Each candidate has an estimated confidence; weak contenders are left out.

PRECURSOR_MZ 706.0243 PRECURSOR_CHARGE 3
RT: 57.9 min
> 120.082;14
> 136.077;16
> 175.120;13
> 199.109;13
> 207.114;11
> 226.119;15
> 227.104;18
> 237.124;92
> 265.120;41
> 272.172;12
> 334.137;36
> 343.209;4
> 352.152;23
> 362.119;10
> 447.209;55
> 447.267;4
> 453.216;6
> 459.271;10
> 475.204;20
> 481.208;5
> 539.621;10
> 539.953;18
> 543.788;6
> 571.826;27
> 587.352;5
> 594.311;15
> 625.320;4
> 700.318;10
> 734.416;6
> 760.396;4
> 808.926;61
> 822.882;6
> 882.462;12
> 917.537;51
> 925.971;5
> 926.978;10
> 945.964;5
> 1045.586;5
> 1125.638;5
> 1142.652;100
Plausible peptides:
#1 [Carbamyl]-YSFPC[Carbamidomethyl]YLPQPLINHAPR (prob. 0.90)
Modified residues: carbamylation on the N-terminus and carbamidomethylation on C5; Error: +7.1 ppm; Cleavages seen: 7 of 16; Protein: Cyclin-dependent kinase 18 (CDK18, Q07002); Location: 377-393; Species: Homo sapiens; Neutral mass: 2115.051 Da
Assignments:
  120.08 immonium F
  136.08 immonium Y
  175.12 y1
  272.17 y2
  343.21 y3
  459.27 y8++
  571.83 y10++
  594.31 y5
  917.54 y8
  1045.59 y9
  1142.65 y10

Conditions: The biological material was derived from Homo sapiens. Tandem mass spectra were obtained by HCD.